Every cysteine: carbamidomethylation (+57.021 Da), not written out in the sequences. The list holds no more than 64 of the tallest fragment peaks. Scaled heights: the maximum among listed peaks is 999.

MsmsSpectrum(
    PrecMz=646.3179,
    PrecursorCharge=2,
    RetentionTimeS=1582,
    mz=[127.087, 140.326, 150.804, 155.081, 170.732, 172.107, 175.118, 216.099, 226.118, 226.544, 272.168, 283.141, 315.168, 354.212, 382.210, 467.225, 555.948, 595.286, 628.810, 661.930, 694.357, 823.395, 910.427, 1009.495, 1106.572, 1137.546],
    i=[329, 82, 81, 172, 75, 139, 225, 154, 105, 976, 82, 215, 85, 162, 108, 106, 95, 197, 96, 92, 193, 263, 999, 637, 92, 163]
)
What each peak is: y(1) +R (175.118) | y(3) +YE (467.225) | y(4) +Q (595.286) | y(5) +V (694.357) | y(6) +E (823.395) | y(7) +S (910.427) | y(8) +V (1009.495) | y(9) +Q (1137.546) | b(2) +GP (155.081) | b(3) +Q (283.141) | b(4) +V (382.210) | a(2) (127.087) | a(4) (354.212) | PQ internal (226.118) | QVS internal (315.168)
Top candidate: GPQVSEVQYER
Confidence in the match: secure, 99%
Modifications: none | Formula: C55H86N16O20 | Calculated monoisotopic mass: 1290.6204 Da | Explained intensity: 67% | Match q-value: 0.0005 | Residues whose order the peaks leave open: G1-P2, Y9-E10

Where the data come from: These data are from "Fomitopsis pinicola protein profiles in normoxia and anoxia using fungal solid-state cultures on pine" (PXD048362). Taxonomy: Fomitopsis pinicola. The proteins were cleaved with trypsin. What were the spectra measured on? Orbitrap Exploris 480.